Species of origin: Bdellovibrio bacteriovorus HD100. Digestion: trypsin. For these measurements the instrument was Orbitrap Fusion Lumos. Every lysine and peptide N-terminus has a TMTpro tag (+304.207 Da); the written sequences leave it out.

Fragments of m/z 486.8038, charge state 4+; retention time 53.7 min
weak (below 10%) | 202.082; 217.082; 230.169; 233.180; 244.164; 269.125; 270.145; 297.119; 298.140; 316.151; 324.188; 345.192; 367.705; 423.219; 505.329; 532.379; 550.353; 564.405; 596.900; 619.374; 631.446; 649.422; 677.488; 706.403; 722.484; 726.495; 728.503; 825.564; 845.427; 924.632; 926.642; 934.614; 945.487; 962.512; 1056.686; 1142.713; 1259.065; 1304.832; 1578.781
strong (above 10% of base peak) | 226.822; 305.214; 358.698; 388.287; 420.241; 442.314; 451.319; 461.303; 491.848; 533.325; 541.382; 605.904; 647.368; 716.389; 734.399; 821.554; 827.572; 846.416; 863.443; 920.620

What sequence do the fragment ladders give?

From precursor m/z 486.8038 and charge 4+, the neutral mass comes to 1943.186 Da.

Reading from the N-terminal end, the b series starts at a proton (1.007):
b1 420.241: +419.234 = D with the terminal +304.21
b2 533.325: +113.084 = L/I
b3 647.368: +114.043 = N
b4 734.399: +87.031 = S
b5 863.443: +129.044 = E
b6 962.512: +99.069 = V
Going from the last b ion to the whole peptide (MH+ minus water): 963.67 = an unassigned stretch

Together the steps give DLNSEV[gap 963.67], with each open stretch written as its mass. L stands for leucine or isoleucine, which have the same mass.

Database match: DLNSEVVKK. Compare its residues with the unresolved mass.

963.67 Da is VK(tmtpro)K(tmtpro), whose residues add up to 963.673.
Whole peptide: calculated 1943.187 Da, measured 1943.186.

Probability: 99%
Fragment annotation:
451.319,y1
442.314,y2²⁺
491.848,y3²⁺
541.382,y4²⁺
605.904,y5²⁺
649.422,y6²⁺
420.241,b1
533.325,b2
647.368,b3
734.399,b4
863.443,b5
962.512,b6
596.900,y5-H2O²⁺
716.389,b4-H2O
845.427,b5-H2O
846.416,b5-NH3
945.487,b6-NH3
505.329,a2
619.374,a3
706.403,a4
202.082,internal NS
217.082,internal SE
298.140,internal SEV-H2O
316.151,internal SEV
532.379,internal VK
631.446,internal VVK
305.214,tag ion